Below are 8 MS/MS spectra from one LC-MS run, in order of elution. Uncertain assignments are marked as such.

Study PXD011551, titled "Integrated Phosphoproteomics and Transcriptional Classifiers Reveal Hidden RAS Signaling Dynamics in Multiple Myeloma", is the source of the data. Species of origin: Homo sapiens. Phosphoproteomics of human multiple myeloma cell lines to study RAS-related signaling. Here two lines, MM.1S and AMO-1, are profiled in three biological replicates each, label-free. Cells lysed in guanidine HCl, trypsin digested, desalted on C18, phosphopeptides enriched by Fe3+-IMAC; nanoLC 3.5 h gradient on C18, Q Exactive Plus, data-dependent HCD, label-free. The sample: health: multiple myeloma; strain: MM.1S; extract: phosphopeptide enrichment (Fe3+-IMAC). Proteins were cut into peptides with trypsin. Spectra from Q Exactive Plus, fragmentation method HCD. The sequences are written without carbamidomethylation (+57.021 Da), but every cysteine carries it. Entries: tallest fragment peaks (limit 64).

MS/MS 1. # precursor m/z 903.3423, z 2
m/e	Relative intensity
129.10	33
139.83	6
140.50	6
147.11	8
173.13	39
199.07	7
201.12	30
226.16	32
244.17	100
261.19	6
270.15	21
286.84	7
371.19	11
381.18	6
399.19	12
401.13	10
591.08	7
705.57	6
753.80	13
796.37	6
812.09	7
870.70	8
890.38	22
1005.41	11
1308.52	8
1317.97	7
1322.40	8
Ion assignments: y1 +K = 147.11; y2 +P = 244.17; y8 = 890.38; y9 +D = 1005.41; y12 +SDT = 1308.52; b2 +SL = 201.12; y1-18 = 129.10; y2-18 = 226.16; y14-98^2 = 753.80; b3-98 = 270.15; b4-98 = 399.19; a2 = 173.13
Candidate: SLS[+79.9663]ESDTDSNNSEDPK selected as M+1 - probable, 85% or none of these - outside chance, 15%

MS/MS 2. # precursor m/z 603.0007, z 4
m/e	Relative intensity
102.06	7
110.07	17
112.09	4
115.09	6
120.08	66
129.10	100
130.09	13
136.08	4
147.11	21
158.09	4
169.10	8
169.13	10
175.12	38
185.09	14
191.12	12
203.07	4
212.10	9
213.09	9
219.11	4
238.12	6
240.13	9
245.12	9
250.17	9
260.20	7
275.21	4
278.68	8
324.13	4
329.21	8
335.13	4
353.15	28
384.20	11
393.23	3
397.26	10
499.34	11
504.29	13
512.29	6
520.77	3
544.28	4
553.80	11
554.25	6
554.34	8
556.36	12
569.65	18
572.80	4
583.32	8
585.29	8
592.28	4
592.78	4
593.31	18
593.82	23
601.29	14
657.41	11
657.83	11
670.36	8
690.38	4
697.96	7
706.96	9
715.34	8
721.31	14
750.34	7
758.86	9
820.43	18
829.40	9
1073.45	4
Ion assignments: y1 +K = 147.11; y2 +I = 260.20; y3 +H = 397.26; y4 +D = 512.29; y5 +A = 583.32; y6 +S = 670.36; y10^2 = 601.29; y11^2 +I = 657.83; y12^2 +D = 715.34; y13^2 +S = 758.86; b2 +DP = 213.09; y1-18 = 129.10; y1-17 = 130.09; y10-18^2 = 592.28; y10-17^2 = 592.78; y13-17^2 = 750.34; b4-98 = 353.15; a2 = 185.09; int. ADH = 324.13; immonium E = 102.06; immonium H = 110.07
Candidate: DPGT[+79.9663]PNDDSDIKECNSADHIK selected as M+1 - probable, 95%

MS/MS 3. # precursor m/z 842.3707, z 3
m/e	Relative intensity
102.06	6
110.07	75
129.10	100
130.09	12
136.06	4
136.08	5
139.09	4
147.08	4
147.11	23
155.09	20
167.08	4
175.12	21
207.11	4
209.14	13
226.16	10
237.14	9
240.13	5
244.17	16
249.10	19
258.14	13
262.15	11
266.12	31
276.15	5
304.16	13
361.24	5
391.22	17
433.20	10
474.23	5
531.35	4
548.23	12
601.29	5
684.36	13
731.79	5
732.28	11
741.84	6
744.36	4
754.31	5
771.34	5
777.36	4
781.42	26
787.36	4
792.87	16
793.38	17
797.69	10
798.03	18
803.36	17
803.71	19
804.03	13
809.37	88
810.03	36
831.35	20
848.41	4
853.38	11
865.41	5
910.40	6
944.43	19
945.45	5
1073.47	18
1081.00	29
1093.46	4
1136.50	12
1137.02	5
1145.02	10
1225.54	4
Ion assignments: y1 +R = 175.12; y2 +E = 304.16; y3 +E = 433.20; y4 +D = 548.23; b2 +HQ = 266.12; b7 = 754.31; b8 +V = 853.38; b9 +G = 910.40; b12 +LSD = 1225.54; b14^2 +KE = 741.84; y6-98 = 732.28; y7-98 = 831.35; y8-98 = 944.43; y9-98 = 1073.47; y10-98^2 = 601.29; y14-98^2 = 787.36; y16-98^2 = 865.41; y20-98^2 = 1081.00; y21-98^2 = 1145.02; b2-17 = 249.10; precursor-98^3 = 809.37; int. KE-18 = 240.13; int. KE = 258.14; immonium E = 102.06; immonium H = 110.07
Candidate: HQSESQGVGLSDKELVS[+79.9663]DDEER selected as M+1 - secure, 99%

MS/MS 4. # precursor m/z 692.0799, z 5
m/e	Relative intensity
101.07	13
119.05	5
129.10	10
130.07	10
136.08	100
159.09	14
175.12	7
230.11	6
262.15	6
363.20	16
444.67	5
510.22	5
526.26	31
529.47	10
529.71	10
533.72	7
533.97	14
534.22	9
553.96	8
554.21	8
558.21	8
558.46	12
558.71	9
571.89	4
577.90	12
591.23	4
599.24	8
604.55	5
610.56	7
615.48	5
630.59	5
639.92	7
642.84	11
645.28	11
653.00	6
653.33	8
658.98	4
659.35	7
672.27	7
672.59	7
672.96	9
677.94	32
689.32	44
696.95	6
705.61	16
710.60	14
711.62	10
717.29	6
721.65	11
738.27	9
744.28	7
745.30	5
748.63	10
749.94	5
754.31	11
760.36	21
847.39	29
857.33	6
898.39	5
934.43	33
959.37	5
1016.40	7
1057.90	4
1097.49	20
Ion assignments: y1 +R = 175.12; y2 +S = 262.15; y3 +T = 363.20; y4 +Y = 526.26; y5 +Y = 689.32; y6 +A = 760.36; y7 +S = 847.39; y8 +S = 934.43; y9 +Y = 1097.49; b14^3 = 610.56; b16^3 +WN = 710.60; b17^3 +T = 744.28; b7-98^2 = 444.67; b16-98^2 = 1016.40; int. TQ = 230.11; immonium Q = 101.07; immonium Y = 136.08; immonium W = 159.09
Candidate: RS[+79.9663]RS[+79.9663]HSDNDRPNCSWNTQYSSAYYTSR selected as M+1 - outside chance, 35% or RSRS[+79.9663]HS[+79.9663]DNDRPNCSWNTQYSSAYYTSR selected as M+1 - outside chance, 25% or RS[+79.9663]RSHS[+79.9663]DNDRPNCSWNTQYSSAYYTSR selected as M+1 - outside chance, 20% or none of these - outside chance, 20%

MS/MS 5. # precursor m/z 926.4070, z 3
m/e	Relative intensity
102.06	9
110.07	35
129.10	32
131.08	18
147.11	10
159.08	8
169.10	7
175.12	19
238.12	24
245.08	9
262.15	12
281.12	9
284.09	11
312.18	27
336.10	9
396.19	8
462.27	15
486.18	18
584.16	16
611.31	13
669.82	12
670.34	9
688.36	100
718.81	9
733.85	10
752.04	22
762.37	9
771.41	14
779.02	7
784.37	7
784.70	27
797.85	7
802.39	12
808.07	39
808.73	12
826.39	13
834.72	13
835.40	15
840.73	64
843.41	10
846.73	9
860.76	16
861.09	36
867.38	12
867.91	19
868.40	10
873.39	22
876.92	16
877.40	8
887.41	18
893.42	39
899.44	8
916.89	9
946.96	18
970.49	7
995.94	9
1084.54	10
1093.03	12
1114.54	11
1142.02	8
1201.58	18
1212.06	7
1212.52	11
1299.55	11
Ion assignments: y1 +R = 175.12; y2 +S = 262.15; y4 +SL = 462.27; y6 +PE = 688.36; y11 = 1212.52; y12 +S = 1299.55; y13^2 +H = 718.81; y15^2 +SA = 797.85; y22^2 = 1142.02; b2 +SA = 159.08; y6-18 = 670.34; y7-98 = 771.41; y9-98 = 970.49; y11-98 = 1114.54; y12-98 = 1201.58; y13-98^2 = 669.82; y22-98^2 = 1093.03; y24-98^2 = 1212.06; b3-18 = 238.12; b5-98 = 396.19; b12-98 = 1084.54; b16-98^2 = 733.85; b21-98^2 = 995.94; a2 = 131.08; precursor-98^3 = 893.42; int. AP = 169.10; int. PAS[+79.9663] = 336.10; immonium E = 102.06; immonium H = 110.07
Candidate: SAPAS[+79.9663]PNHAGVLSAHSSGAQT[+79.9663]PESLSR selected as M+1 - probable, 90% or S[+79.9663]APASPNHAGVLSAHSSGAQT[+79.9663]PESLSR selected as M+1 - outside chance, 5%

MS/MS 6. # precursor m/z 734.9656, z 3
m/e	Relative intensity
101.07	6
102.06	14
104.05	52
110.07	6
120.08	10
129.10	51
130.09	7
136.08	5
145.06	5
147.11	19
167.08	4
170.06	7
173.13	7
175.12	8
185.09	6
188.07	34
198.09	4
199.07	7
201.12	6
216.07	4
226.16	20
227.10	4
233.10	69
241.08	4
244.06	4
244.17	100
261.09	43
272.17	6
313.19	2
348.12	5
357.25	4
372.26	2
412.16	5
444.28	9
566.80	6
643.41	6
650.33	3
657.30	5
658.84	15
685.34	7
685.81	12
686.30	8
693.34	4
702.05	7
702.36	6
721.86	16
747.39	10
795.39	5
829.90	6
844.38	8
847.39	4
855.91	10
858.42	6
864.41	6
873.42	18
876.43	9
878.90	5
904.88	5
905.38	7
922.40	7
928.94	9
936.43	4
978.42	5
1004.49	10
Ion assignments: y1 +K = 147.11; y2 +P = 244.17; y3 +L = 357.25; y4 +S = 444.28; y7 +SSE = 747.39; y8 +E = 876.43; y9 +Q = 1004.49; y10^2 +K = 566.80; y12^2 +PS = 658.84; y15^2 +FGS[+79.9663] = 844.38; b2 +ME = 261.09; b3 +S = 348.12; y1-18 = 129.10; y1-17 = 130.09; y2-18 = 226.16; y8-18 = 858.42; y12-17^2 = 650.33; y13-98^2 = 693.34; y14-98^2 = 721.86; y15-98^2 = 795.39; y16-98^2 = 878.90; y17-98^2 = 922.40; a2 = 233.10; int. PS-18 = 167.08; int. SL-28 = 173.13; int. PS = 185.09; int. SL = 201.12; int. PSK = 313.19; immonium Q = 101.07; immonium E = 102.06; immonium M = 104.05; immonium F = 120.08
Candidate: MESS[+79.9663]FGS[+79.9663]PSKQESSESLPK selected as M+1 - secure, 98%

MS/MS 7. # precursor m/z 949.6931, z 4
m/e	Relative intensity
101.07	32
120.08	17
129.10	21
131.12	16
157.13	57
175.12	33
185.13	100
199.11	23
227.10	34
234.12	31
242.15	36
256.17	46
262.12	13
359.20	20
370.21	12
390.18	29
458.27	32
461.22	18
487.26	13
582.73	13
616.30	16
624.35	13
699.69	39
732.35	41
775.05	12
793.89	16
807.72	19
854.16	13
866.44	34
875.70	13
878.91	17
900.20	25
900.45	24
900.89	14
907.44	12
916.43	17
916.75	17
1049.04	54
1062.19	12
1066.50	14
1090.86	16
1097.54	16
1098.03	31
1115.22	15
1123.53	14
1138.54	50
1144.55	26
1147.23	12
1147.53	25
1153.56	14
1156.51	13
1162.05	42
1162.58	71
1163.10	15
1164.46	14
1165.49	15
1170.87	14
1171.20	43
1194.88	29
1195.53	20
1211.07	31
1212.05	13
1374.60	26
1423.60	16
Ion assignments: y1 +R = 175.12; y4 +SPQ = 487.26; y5 +E = 616.30; y7 +HL = 866.44; y19^2 = 1098.03; y19^3 = 732.35; y21^2 +PE = 1211.07; y21^3 = 807.72; b2 +LQ = 242.15; b3 +Q = 370.21; b13 = 1374.60; y19-98^2 = 1049.04; y20-18^2 = 1153.56; immonium Q = 101.07
Candidate: LQQGAGLES[+79.9663]PQGQPEPGAAS[+79.9663]PQRQQDLHLESPQR selected as M+1 - uncertain, 60% or none of these - uncertain, 40%

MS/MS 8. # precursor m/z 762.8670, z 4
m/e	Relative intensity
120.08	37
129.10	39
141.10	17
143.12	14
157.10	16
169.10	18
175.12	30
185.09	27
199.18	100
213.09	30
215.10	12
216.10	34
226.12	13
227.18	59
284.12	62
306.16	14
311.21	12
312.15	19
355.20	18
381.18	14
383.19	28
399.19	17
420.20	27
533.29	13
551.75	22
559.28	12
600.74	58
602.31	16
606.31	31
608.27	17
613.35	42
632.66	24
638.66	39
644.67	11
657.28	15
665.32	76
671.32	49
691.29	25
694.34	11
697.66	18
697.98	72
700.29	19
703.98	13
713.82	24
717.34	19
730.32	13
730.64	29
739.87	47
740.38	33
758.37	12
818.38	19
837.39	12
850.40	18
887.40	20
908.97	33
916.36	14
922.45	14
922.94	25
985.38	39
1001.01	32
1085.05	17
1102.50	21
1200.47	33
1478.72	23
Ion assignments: y1 +R = 175.12; y6 = 758.37; y13 = 1478.72; y13^2 = 739.87; y17^2 = 908.97; y17^3 = 606.31; y19^2 +PS = 1001.01; y21^2 +PA = 1085.05; b2 +VD = 215.10; b3-98 = 284.12; b4-98 = 383.19; b7-98 = 694.34; int. PAG = 226.12; int. VPD = 312.15; int. VSPA = 355.20; int. PDVS = 399.19; immonium F = 120.08
Candidate: VDS[+79.9663]VPDVSPAPSPAGIPHGSQTIGNHFQR selected as M+1 - favoured, 65% or VDSVPDVS[+79.9663]PAPSPAGIPHGSQTIGNHFQR selected as M+1 - outside chance, 25%